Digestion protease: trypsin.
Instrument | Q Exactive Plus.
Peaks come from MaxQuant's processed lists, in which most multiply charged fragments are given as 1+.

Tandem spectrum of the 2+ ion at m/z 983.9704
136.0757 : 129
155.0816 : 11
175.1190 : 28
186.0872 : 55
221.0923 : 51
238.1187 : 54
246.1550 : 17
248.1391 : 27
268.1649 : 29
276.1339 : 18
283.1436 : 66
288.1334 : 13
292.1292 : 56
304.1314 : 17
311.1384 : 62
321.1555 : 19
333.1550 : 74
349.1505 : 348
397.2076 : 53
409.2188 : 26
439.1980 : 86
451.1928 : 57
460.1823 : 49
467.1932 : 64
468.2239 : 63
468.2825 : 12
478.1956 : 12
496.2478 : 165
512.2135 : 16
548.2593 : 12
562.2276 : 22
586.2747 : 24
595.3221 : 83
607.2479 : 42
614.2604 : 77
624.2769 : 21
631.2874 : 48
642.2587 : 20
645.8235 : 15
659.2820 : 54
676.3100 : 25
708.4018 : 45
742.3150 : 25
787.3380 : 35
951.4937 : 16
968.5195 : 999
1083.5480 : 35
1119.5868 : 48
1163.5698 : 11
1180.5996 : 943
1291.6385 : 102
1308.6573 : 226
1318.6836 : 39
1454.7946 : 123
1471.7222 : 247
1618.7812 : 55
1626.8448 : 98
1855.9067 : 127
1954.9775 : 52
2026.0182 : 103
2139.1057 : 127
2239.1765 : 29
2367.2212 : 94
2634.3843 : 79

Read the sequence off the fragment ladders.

Since the precursor at m/z 983.9704 has charge 2+, its neutral mass is 1965.926 Da.

Starting from water plus a proton (19.018), the y series reads from the C-terminus:
y2 246.1550: +227.1372 = a gap that may be A + R, or L/I + N, or Q + V (this step gives no order)
y3 409.2188: +163.0638 = Y
y4 496.2478: +87.0290 = S
y5 595.3221: +99.0743 = V
y6 708.4018: +113.0797 = L/I
y8 968.5195: +260.1177 = a gap that may be L/I + M(+15.99), or P + Y (this step gives no order)
y9 1083.5480: +115.0285 = D
y10 1180.5996: +97.0516 = P
y11 1308.6573: +128.0577 = Q
y12 1471.7222: +163.0649 = Y
y13 1618.7812: +147.0590 = F
Spacing between the final y ion and MH+: 348.15 = an open gap

Starting from a proton (1.007), the b series reads from the N-terminus:
b2 221.0923: +220.0850 = a gap that may be G + Y (this step gives no order)
b3 349.1505: +128.0582 = Q
b5 659.2820: +310.1315 = a gap that may be F + Y (this step gives no order)
b6 787.3380: +128.0560 = Q

These steps get as far as <220.0850>QFYQPD<260.1177>LVSY<227.1372>, leaving the gaps open. L is written for L/I.

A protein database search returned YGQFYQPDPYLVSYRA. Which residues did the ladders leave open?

The gap of 220.0850 is YG, calculated 220.085.
The gap of 260.1177 is PY, calculated 260.116.
The gap of 227.1372 is RA, calculated 227.138.
Total: 1965.926 Da calculated, 1965.926 Da from the precursor.

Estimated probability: 0.99
Fragment matches: 136.0757 -> immonium Y, 186.0872 -> internal-GQ, 221.0923 -> b2, 246.1550 -> y2, 248.1391 -> internal-QF-28, 276.1339 -> internal-QF, 283.1436 -> internal-FY-28, 292.1292 -> internal-YQ, 311.1384 -> internal-FY, 321.1555 -> a3, 333.1550 -> internal-GQF, 349.1505 -> b3, 409.2188 -> y3, 439.1980 -> internal-QFY, 496.2478 -> y4, 595.3221 -> y5, 631.2874 -> a5, 642.2587 -> b5-17, 645.8235 -> y11-18^2, 659.2820 -> b5, 708.4018 -> y6, 787.3380 -> b6, 951.4937 -> y8-17, 968.5195 -> y8, 1083.5480 -> y9, 1163.5698 -> y10-17, 1180.5996 -> y10, 1291.6385 -> y11-17, 1308.6573 -> y11, 1471.7222 -> y12, 1618.7812 -> y13